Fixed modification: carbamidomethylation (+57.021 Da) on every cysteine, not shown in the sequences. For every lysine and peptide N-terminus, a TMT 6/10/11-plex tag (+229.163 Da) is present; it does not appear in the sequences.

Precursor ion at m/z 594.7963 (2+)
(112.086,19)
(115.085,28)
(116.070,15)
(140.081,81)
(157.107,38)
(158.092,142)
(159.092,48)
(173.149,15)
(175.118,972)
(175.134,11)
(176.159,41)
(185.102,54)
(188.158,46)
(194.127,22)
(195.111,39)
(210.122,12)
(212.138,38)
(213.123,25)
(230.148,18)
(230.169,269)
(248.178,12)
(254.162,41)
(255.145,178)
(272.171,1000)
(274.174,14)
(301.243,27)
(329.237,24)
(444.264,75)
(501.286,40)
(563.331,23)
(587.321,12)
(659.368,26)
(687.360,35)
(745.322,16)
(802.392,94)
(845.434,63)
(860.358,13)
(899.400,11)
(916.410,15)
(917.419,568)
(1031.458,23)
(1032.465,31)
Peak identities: {"y1": 175.118, "y2": 272.171, "y6": 745.322, "y7": 860.358, "b1": 329.237, "b2": 444.264, "b3": 501.286, "b4": 687.360, "b5": 802.392, "b6": 917.419, "y1-H2O": 157.107, "y1-NH3": 158.092, "y2-H2O": 254.162, "y2-NH3": 255.145, "b6-H2O": 899.400, "a1": 301.243, "a4": 659.368, "Imm-R-NH3": 112.086, "Imm-W": 159.092, "cleaved tag": 230.169}
Top hit: VDGWDDPR
Certainty: 99%
PTMs: only the fixed ones; Chemical formula: C49[13C]4H78N13[15N]O17; Cleavages seen: 7 of 7; Neutral mass: 1187.578 Da

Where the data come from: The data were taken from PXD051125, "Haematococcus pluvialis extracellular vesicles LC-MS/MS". Recorded for this sample: organism: Haematococcus pluvialis; material: extracellular vesicles from culture medium; treatment: high light (350 µmol/m2/s) and sodium acetate (45 mM) stress; extract: exosome protein extraction kit, tryptic peptides; method: TMT labelling, HPLC fractionation, LC-MS/MS. Cleaved with trypsin.